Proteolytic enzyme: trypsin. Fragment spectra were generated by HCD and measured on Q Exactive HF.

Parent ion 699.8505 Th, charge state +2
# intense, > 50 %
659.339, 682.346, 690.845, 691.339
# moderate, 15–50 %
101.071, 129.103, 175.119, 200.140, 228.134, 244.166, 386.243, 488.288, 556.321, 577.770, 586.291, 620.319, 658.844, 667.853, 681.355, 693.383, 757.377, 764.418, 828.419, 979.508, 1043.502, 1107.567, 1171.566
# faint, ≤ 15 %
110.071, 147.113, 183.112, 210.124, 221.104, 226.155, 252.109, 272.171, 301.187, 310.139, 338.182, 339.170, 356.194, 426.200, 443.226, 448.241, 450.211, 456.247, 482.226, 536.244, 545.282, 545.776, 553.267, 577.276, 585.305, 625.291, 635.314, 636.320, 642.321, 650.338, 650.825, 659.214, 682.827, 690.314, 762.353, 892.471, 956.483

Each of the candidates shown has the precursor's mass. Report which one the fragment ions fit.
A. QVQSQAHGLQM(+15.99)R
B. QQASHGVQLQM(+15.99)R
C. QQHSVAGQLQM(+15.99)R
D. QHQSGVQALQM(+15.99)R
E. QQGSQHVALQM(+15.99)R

A, peptide QVQSQAHGLQM(+15.99)R.

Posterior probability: 0.99
Annotation:
691.339  precursor-NH3 2+
690.845  precursor-H2O 2+
667.853  precursor-CH4SO 2+
620.319  y(5)
200.140  a(2)
757.377  y(6)
1043.502  y(9)
693.383  y(6)-CH4SO
979.508  y(9)-CH4SO
175.119  y(1)
228.134  b(2)
556.321  y(5)-CH4SO
101.071  a(1)
1171.566  y(10)
828.419  y(7)
764.418  y(7)-CH4SO
1107.567  y(10)-CH4SO
586.291  y(10) 2+
577.770  y(10)-NH3 2+
339.170  b(3)-NH3
553.267  b(5)-H2O
356.194  b(3)
110.071  imm(H)
210.124  b(2)-H2O
338.182  b(3)-H2O
956.483  y(8)
625.291  b(6)-NH3
577.276  y(10)-H2O 2+
450.211  y(3)
762.353  b(7)-NH3
426.200  b(4)-NH3
892.471  y(8)-CH4SO
642.321  b(6)
443.226  b(4)